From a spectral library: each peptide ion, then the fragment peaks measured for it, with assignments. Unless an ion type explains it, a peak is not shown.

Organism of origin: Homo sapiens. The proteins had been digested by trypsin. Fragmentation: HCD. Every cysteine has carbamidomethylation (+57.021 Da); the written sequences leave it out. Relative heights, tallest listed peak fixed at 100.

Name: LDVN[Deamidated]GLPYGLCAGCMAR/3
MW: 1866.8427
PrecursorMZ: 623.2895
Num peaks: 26
133.043 34 C(cam) immonium
136.076 99 Y immonium
175.119 28 y1
201.124 12 a2
229.119 20 b2
233.129 23 internal-PY-CO
246.157 8 y2
261.124 11 internal-PY
272.125 9 internal-VN[Deamidated]G
286.140 11 internal-N[Deamidated]GL
318.145 26 internal-PYG
377.197 16 y3
385.209 9 internal-VN[Deamidated]GL
431.229 15 internal-GLPY
500.236 12 b5
537.229 10 y4
585.325 12 a6
594.250 87 y5
613.320 21 b6
628.273 13 y11^2
665.287 100 y6
825.318 99 y7
930.461 15 b9
995.424 34 y9
1158.487 11 y10
1255.540 15 y11
Estimated probability: 99%

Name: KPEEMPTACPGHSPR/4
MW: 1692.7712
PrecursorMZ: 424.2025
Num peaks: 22
110.072 26 H immonium
133.043 34 C(cam) immonium
171.113 12 internal-PT-CO
175.119 23 y1
181.097 13 internal-PT-H2O
199.108 19 internal-PT
226.155 22 b2
227.103 18 internal-PE
272.172 19 y2
337.188 13 b3-H2O
355.198 9 b3
356.145 39 internal-PEE
359.204 29 y3
466.229 19 b4-H2O
484.242 43 b4
487.188 10 internal-PEEM
496.264 11 y4
553.284 16 y5
615.281 30 b5
650.338 100 y6
810.368 12 y7
881.407 13 y8
Estimated probability: 99%